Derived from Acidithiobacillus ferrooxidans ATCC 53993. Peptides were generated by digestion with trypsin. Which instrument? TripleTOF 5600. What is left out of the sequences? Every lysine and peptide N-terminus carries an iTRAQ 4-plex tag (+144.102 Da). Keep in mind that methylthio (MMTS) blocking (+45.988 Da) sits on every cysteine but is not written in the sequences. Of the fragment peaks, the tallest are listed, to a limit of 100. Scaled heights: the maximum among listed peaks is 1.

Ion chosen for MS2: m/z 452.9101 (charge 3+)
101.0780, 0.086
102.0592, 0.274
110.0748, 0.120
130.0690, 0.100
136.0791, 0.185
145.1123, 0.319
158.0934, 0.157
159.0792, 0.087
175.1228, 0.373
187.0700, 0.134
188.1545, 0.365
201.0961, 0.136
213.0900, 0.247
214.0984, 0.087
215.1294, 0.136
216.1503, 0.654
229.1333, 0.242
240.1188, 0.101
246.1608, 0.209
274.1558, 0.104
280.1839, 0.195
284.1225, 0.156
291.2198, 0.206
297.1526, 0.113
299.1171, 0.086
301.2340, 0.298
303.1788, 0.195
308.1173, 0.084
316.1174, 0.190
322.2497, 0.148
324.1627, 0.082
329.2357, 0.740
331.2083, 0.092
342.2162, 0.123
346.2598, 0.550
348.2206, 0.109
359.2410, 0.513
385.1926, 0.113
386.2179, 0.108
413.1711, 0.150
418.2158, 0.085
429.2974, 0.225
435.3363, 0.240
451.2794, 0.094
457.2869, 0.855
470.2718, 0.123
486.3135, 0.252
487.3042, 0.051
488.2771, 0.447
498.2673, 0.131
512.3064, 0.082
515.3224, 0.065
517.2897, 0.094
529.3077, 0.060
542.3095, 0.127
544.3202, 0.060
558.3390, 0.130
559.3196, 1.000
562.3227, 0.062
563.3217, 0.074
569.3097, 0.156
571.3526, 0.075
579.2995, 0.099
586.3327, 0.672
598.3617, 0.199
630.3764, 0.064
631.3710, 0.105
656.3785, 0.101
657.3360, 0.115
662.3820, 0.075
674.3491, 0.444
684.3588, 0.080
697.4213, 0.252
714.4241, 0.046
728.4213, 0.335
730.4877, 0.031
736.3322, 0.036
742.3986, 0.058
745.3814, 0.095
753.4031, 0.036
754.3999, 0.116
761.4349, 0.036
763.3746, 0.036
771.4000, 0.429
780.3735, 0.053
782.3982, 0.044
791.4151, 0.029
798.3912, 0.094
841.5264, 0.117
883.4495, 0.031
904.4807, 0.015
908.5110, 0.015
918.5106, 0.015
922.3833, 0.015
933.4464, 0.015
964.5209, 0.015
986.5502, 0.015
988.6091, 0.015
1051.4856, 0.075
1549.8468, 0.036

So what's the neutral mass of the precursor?
Multiplying (m/z − 1.00728) by 3 gives a neutral mass of 1355.708 Da.

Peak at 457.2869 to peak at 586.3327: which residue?
That is a gap of 129.0458, so it matches glutamate (E) (residue mass 129.0426).

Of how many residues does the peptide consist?
A total of 11 residues.

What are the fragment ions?
y2 (246.1608), y3 (359.2410), y4 (488.2771), y5 (559.3196), y6 (674.3491), y7 (771.4000), b1 (216.1503), b2 (329.2357), b3 (457.2869), b4 (586.3327), y1-17 (158.0934), y2-17 (229.1333), y3-17 (342.2162), y4-18 (470.2718), y7-18 (753.4031), b4-17 (569.3097), a1 (188.1545), a2 (301.2340), a3 (429.2974), a4 (558.3390), int. DA (187.0700), int. PDA (284.1225), int. DAE (316.1174)

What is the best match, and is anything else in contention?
{"ALQEPDAELAR": "almost certain"}

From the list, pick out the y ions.
y2, y3, y4, y5, y6 and y7.

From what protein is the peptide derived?
Phosphate-specific transport system accessory protein PhoU (phoU, A0A2W1KR87), residues 39 to 49.

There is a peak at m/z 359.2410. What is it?
Peak m/z 359.2410 -> y3: the last 3 residues (LAR), charge 1+.

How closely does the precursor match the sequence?
Error in ppm: -6.0 (calculated m/z 452.9128).